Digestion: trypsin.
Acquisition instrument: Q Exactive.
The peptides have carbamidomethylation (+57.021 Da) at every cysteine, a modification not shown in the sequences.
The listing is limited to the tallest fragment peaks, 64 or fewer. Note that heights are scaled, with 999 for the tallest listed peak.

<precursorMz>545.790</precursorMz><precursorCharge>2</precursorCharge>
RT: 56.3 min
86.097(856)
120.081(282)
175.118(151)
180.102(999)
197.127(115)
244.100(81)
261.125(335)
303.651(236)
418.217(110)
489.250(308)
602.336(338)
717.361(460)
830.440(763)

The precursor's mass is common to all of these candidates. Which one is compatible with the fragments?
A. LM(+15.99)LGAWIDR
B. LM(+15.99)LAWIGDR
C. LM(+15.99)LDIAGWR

C; LM(+15.99)LDIAGWR.

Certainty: 0.99
Assignments: 175.118 -> y1 +R, 418.217 -> y3 +GW, 489.250 -> y4 +A, 602.336 -> y5 +I, 717.361 -> y6 +D, 830.440 -> y7 +L, 261.125 -> b2 +LM(+15.99), 197.127 -> b2-CH4SO, 86.097 -> immonium L/I